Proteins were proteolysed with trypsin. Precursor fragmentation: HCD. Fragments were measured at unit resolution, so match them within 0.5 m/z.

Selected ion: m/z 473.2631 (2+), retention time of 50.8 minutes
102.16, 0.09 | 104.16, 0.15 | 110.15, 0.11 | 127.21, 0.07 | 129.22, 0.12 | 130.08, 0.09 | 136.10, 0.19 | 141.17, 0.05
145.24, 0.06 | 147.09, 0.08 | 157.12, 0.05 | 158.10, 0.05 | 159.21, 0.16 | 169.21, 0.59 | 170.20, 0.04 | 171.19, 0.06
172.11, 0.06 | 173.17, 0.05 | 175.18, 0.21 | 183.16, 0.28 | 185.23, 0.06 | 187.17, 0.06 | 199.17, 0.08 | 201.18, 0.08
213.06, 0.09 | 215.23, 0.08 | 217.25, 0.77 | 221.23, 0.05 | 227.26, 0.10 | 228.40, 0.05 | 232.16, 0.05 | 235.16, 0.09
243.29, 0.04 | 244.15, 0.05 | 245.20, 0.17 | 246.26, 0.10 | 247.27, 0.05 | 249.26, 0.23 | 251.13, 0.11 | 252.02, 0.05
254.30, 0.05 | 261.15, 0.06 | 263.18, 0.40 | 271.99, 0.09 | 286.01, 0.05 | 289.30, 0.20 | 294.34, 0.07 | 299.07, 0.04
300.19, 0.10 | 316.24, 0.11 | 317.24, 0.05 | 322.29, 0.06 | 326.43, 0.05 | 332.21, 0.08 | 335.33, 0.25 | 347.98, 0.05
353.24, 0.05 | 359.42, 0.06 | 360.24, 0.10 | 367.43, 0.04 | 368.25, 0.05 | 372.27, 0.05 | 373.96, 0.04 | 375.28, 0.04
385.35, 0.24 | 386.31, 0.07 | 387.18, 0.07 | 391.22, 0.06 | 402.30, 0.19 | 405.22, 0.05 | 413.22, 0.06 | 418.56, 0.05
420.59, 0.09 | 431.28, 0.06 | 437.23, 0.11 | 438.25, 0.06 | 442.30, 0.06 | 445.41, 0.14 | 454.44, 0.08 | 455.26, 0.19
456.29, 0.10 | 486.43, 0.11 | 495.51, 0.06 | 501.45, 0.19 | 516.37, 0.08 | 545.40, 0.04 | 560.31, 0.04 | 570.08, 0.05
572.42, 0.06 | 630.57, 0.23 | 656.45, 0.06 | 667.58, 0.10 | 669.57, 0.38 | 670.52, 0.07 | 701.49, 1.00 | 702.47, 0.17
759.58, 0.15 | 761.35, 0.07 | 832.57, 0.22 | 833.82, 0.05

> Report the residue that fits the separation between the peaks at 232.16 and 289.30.
Observed 57.14, residue mass 57.02, matched to glycine (G).

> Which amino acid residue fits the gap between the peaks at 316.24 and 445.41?
The interval measures 129.17 and matches glutamate (E), residue mass 129.04.

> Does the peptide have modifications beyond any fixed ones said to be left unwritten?
Modifications to report: none.

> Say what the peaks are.
175.18 -> y1; 232.16 -> y2; 289.30 -> y3; 402.30 -> y4; 501.45 -> y5; 630.57 -> y6; 701.49 -> y7; 832.57 -> y8; 245.20 -> b2; 316.24 -> b3; 445.41 -> b4; 215.23 -> y2-NH3; 385.35 -> y4-NH3; 227.26 -> b2-H2O; 217.25 -> a2; 104.16 -> imm(M); 386.31 -> y4-NH3 13C; 702.47 -> y7 13C

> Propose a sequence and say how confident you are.
LMAEVIGGR
ID confidence: 0.99

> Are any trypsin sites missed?
Count: 0.